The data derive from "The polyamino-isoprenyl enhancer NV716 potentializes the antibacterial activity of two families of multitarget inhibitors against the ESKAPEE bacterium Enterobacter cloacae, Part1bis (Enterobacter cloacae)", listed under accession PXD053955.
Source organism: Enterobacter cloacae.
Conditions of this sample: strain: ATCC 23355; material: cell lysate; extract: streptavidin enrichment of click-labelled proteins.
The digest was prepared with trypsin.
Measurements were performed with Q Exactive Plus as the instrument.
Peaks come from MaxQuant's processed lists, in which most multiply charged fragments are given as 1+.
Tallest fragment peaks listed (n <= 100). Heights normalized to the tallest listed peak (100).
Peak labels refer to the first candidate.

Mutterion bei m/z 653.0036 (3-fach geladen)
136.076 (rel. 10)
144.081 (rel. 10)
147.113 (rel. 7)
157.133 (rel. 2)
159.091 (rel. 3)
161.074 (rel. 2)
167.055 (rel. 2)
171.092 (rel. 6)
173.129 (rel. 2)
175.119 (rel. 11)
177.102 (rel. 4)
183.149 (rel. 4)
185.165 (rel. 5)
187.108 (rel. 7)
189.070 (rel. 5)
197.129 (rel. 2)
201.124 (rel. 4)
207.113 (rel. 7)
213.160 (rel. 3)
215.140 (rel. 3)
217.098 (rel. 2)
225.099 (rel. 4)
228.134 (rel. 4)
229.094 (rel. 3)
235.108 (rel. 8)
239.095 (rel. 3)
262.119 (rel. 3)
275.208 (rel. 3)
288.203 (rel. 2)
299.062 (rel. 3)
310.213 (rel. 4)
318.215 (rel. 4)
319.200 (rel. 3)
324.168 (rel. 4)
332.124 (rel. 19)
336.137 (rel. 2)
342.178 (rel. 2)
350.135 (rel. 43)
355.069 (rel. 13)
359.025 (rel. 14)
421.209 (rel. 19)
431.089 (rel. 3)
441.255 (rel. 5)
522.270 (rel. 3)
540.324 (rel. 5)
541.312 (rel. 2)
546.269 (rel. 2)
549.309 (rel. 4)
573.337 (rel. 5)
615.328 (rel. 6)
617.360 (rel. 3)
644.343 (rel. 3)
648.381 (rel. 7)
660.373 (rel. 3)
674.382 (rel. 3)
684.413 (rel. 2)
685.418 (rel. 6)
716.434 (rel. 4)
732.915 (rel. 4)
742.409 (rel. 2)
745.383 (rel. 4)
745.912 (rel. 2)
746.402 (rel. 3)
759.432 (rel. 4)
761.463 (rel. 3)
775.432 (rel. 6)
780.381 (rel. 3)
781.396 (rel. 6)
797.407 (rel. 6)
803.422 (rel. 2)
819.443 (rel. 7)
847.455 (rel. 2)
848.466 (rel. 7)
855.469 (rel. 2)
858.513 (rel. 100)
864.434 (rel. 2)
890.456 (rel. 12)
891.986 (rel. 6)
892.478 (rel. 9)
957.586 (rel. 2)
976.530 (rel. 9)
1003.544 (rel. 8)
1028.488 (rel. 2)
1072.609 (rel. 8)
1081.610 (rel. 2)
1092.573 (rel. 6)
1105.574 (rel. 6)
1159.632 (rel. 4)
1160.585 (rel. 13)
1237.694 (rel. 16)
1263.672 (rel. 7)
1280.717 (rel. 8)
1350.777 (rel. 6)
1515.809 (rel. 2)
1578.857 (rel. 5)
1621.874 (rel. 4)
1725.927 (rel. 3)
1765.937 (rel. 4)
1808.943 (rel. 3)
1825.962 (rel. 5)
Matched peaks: no ion series assigned
Interpretation: unidentified
Observed mass: 1955.989 Da